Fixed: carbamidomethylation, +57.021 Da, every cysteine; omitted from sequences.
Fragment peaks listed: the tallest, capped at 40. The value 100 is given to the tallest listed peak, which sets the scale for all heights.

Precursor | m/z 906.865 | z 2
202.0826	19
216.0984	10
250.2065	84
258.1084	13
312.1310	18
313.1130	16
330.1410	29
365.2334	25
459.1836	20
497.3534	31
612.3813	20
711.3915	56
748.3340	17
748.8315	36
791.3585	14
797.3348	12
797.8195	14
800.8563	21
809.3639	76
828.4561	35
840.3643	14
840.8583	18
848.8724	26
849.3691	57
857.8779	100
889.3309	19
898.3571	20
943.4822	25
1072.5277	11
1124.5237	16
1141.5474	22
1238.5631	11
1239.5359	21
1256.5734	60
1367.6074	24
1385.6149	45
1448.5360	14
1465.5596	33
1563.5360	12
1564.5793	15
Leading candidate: NSQEDS[Phospho]EDSEDK[Label:2H(4)]DVK[Label:2H(4)] (very strong, 99%)
Mods: phosphorylation on S6, a SILAC label on K12 and a SILAC label on K15
Formula: C66H98[2H]8N19O38P
Calculated monoisotopic mass: 1811.7186 Da
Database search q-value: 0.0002
Organism: Homo sapiens
Order not shown by the fragments: N1-S2, D5-S6, S9-E10, V14-K15
Peak identities:
857.8779 → parent-H3PO4++
250.2065 → y2
1256.5734 → y11-H3PO4
1385.6149 → y12-H3PO4
828.4561 → y7
1465.5596 → b13-H3PO4
497.3534 → y4
330.1410 → b3
943.4822 → y8
365.2334 → y3
1141.5474 → y10-H3PO4
800.8563 → y14-H3PO4++
898.3571 → parent-NH3++
459.1836 → b4
612.3813 → y5
202.0826 → b2
312.1310 → b3-H2O
313.1130 → b3-NH3
797.8195 → y13-NH3++
258.1084 → int QE
1563.5360 → b13
1072.5277 → y9
216.0984 → int SQ

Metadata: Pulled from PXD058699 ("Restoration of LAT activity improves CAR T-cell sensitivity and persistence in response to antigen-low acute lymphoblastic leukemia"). In terms of species, the sample is from Homo sapiens. The sample: strain: Jurkat (CD22BBz CAR clone) co-incubated with NALM6; material: cells; time: 15 min co-incubation; extract: phosphopeptides (TiO2 and Fe-NTA enrichment); fraction: high pH fraction 6. The proteins underwent trypsin digestion. Which instrument and fragmentation? Q Exactive HF-X and HCD.